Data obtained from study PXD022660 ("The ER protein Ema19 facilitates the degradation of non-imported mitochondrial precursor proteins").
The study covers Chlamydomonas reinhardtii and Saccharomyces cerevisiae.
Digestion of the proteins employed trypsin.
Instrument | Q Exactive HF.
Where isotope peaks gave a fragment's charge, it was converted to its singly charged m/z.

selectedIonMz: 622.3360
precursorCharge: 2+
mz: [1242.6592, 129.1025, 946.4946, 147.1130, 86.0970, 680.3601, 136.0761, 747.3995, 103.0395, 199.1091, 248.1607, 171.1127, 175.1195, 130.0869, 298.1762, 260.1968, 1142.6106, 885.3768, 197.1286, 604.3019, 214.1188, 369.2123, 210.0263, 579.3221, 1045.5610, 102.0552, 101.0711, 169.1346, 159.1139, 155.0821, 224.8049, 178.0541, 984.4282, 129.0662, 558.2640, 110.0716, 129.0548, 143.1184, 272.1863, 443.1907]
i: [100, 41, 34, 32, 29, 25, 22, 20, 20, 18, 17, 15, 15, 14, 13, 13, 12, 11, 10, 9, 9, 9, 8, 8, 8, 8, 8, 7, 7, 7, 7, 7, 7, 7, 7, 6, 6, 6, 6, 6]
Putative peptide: TPVAQGTNSQLK (high)
Elemental formula: C52H90N16O19 | Mass error: +0.5 ppm | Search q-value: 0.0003 | From protein: Mitotic spindle-associated protein SHE1 (SHE1, P38200) | Protein's organism: Saccharomyces cerevisiae | Residues whose order the peaks leave open: G6-Q10
Fragment ions: [(129.1025, "y1-H2O"), (946.4946, "y9"), (147.1130, "y1"), (86.0970, "imm(L/I)"), (747.3995, "y7"), (199.1091, "b2"), (171.1127, "a2"), (130.0869, "y1-NH3"), (298.1762, "b3"), (260.1968, "y2"), (1142.6106, "y11"), (369.2123, "b4"), (1045.5610, "y10"), (101.0711, "imm(Q)")]